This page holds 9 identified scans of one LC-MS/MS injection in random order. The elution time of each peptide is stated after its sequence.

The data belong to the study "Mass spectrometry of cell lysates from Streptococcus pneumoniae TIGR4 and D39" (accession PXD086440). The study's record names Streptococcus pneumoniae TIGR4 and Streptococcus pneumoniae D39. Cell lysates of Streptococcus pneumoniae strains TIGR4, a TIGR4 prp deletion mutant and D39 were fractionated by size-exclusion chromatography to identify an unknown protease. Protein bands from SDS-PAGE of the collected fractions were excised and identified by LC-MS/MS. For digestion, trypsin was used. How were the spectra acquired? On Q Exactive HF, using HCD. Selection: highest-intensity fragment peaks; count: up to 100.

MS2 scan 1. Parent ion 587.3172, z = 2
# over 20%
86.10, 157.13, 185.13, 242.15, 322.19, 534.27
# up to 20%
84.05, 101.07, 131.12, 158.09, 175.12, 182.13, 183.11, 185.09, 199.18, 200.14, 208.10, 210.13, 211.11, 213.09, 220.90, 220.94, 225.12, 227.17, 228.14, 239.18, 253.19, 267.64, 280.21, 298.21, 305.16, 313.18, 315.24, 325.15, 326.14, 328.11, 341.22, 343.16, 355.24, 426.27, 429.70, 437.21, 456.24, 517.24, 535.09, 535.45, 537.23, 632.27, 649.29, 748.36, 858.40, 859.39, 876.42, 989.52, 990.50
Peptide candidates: {"ALLQVDPDFR": "99%"}
Interpreted peaks:
175.12 → y1
322.19 → y2
437.21 → y3
534.27 → y4
649.29 → y5
325.15 → y5++
748.36 → y6
876.42 → y7
185.13 → b2
298.21 → b3
426.27 → b4
158.09 → y1-NH3
305.16 → y2-NH3
517.24 → y4-NH3
632.27 → y5-NH3
859.39 → y7-NH3
429.70 → y7-H2O++
157.13 → a2
185.09 → internal-DP-CO
200.14 → internal-QV-CO
213.09 → internal-DP
227.17 → internal-LL
228.14 → internal-QV
242.15 → internal-LQ
328.11 → internal-DPD
341.22 → internal-LQV
343.16 → internal-QVD
355.24 → internal-LLQ
456.24 → internal-LQVD
84.05 → Q-NH3 immonium
86.10 → L/I immonium
101.07 → Q immonium
Elution time: 67.3 minutes

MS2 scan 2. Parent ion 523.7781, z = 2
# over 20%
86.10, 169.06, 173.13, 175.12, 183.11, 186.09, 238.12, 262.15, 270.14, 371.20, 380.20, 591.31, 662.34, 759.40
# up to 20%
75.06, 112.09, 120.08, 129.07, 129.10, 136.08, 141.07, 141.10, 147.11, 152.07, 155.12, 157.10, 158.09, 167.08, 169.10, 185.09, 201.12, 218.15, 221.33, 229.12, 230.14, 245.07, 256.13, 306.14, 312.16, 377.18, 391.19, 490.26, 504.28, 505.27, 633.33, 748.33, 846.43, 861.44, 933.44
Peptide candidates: {"EVNLTIDSR": "99%"}
Interpreted peaks:
175.12 → y1
262.15 → y2
377.18 → y3
490.26 → y4
591.31 → y5
229.12 → b2
158.09 → y1-NH3
201.12 → a2
86.10 → L/I immonium
Elution time: 46.3 minutes

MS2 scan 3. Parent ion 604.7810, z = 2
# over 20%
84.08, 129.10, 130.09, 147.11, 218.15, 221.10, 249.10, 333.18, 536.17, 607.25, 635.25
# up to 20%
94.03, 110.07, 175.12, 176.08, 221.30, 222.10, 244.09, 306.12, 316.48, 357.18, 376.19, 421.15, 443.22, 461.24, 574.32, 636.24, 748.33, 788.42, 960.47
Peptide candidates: {"(pyro)-QHGDDVLQDAK": "99%"}
Interpreted peaks:
147.11 → y1
218.15 → y2
333.18 → y3
461.24 → y4
574.32 → y5
788.42 → y7
960.47 → y9
249.10 → b2
306.12 → b3
421.15 → b4
536.17 → b5
635.25 → b6
748.33 → b7
129.10 → y1-H2O
130.09 → y1-NH3
443.22 → y4-H2O
221.10 → a2
607.25 → a6
244.09 → internal-QD
357.18 → internal-LQD
84.08 → K-NH3 immonium
110.07 → H immonium
Elution time: 46.2 minutes

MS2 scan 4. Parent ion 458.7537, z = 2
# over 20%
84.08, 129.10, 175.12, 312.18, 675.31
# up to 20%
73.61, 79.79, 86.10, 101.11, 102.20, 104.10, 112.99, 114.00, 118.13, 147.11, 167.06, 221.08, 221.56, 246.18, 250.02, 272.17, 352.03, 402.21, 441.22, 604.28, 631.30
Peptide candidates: {"LKAYEHR": "99%"}
Interpreted peaks:
175.12 → y1
312.18 → y2
441.22 → y3
604.28 → y4
675.31 → y5
402.21 → y6++
84.08 → K-NH3 immonium
86.10 → L/I immonium
101.11 → K immonium
Elution time: 21.2 minutes

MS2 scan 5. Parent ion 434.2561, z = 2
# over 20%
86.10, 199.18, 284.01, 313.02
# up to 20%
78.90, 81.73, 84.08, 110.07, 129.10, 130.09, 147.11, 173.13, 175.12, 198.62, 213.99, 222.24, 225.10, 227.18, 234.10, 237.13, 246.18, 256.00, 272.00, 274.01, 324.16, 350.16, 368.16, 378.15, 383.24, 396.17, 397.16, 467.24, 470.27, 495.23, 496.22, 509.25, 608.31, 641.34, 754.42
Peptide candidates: {"LLGNSHVK": "99%"}
Interpreted peaks:
147.11 → y1
246.18 → y2
383.24 → y3
470.27 → y4
641.34 → y6
754.42 → y7
227.18 → b2
129.10 → y1-H2O
130.09 → y1-NH3
199.18 → a2
225.10 → internal-SH
237.13 → internal-HV
84.08 → K-NH3 immonium
86.10 → L/I immonium
110.07 → H immonium
Elution time: 34.0 minutes

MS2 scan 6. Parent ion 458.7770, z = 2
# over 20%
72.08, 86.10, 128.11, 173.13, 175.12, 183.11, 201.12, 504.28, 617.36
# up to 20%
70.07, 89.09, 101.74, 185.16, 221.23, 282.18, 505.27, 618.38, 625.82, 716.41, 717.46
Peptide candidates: {"VTVLSIER": "98%"}
Interpreted peaks:
175.12 → y1
504.28 → y4
617.36 → y5
201.12 → b2
183.11 → b2-H2O
282.18 → b3-H2O
173.13 → a2
72.08 → V immonium
86.10 → L/I immonium
Elution time: 56.4 minutes

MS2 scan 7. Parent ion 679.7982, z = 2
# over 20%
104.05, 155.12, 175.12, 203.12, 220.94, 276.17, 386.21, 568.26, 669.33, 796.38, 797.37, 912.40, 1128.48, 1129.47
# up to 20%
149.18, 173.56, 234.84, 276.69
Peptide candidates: {"VMTDDQTYETR": "99%"}
Interpreted peaks:
175.12 → y1
276.17 → y2
568.26 → y4
669.33 → y5
797.37 → y6
912.40 → y7
1128.48 → y9
203.12 → a2
104.05 → M immonium
Elution time: 41.4 minutes

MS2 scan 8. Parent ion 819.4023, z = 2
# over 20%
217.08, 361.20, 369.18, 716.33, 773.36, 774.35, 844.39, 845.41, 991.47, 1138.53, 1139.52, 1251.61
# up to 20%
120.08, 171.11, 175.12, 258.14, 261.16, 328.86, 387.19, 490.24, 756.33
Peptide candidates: {"LGSELFFAGPEEWR": "99%"}
Interpreted peaks:
175.12 → y1
361.20 → y2
490.24 → y3
716.33 → y5
773.36 → y6
844.39 → y7
991.47 → y8
1138.53 → y9
1251.61 → y10
171.11 → b2
258.14 → b3
387.19 → b4
756.33 → y6-NH3
369.18 → b4-H2O
217.08 → internal-SE
261.16 → internal-LF
120.08 → F immonium
Elution time: 82.0 minutes

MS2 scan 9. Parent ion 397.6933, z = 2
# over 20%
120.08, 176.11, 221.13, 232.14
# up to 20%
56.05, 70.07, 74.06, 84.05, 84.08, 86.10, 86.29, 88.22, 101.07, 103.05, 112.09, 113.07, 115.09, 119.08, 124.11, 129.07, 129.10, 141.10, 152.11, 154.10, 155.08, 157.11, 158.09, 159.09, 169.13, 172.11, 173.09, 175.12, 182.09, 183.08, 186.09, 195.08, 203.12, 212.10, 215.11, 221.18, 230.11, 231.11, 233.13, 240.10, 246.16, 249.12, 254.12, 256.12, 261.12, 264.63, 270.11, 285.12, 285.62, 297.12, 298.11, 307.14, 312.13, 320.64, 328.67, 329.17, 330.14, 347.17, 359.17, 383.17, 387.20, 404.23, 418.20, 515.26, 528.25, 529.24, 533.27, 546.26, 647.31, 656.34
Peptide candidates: {"FTQADGR": "99%"}
Interpreted peaks:
175.12 → y1
232.14 → y2
347.17 → y3
418.20 → y4
546.26 → y5
647.31 → y6
249.12 → b2
157.11 → y1-H2O
158.09 → y1-NH3
215.11 → y2-NH3
330.14 → y3-NH3
528.25 → y5-H2O
529.24 → y5-NH3
264.63 → y5-H2O++
231.11 → b2-H2O
359.17 → b3-H2O
221.13 → a2
212.10 → internal-TQ-H2O
230.11 → internal-TQ
74.06 → T immonium
84.05 → Q-NH3 immonium
101.07 → Q immonium
112.09 → R-NH3 immonium
120.08 → F immonium
Elution time: 19.9 minutes